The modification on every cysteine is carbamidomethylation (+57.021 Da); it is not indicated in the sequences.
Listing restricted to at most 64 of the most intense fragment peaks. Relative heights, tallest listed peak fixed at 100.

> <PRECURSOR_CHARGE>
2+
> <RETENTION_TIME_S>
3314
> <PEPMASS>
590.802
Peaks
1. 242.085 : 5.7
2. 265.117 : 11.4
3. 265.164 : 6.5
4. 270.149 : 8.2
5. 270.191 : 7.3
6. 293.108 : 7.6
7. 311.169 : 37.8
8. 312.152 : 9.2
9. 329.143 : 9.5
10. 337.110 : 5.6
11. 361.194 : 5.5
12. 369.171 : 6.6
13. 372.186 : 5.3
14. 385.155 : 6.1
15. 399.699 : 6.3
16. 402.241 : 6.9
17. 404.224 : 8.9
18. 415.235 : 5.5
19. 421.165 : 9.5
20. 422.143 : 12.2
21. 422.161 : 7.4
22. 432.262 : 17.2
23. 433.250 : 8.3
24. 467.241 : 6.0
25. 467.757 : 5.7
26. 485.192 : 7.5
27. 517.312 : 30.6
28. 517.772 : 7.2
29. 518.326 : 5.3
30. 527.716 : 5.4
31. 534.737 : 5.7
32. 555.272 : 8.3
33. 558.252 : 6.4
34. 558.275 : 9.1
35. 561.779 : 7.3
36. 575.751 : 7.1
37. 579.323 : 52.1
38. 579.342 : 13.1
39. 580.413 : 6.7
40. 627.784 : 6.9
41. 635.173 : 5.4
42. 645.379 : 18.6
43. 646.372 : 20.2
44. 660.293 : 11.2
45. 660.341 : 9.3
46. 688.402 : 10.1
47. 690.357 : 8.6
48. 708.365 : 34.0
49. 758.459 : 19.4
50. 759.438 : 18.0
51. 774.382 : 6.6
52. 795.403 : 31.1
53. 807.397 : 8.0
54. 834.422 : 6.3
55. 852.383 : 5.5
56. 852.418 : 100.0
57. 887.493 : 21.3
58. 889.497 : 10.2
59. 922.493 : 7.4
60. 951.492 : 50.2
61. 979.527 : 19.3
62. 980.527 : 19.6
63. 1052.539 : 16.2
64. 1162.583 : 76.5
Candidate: QTVGSEFSGLR
Probability correct: 0.99
Elemental formula: C50H81N15O18; Bond coverage: 7 of 10; Protein's organism: Schizosaccharomyces pombe; Residues the ladder does not order: S8-R11
Explained peaks:
y4 432.262
y5 579.323
y6 708.365
y7 795.403
y8 852.418
y9 951.492
y10 1052.539
y2-H2O 270.191
y4-NH3 415.235
y6-H2O 690.357
y8-H2O 834.422
y9-H2O 2+ 467.241
y10-H2O 2+ 517.772
b3-H2O 311.169
b3-NH3 312.152
b4-NH3 369.171

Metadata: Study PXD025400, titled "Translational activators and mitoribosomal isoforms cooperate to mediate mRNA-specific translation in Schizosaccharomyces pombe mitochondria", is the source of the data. Sample organism: Schizosaccharomyces pombe 927. Recorded for this sample: material: mitochondria; extract: anti-cMyc immunoprecipitate. Digestion: trypsin. Acquisition was done on timsTOF Pro.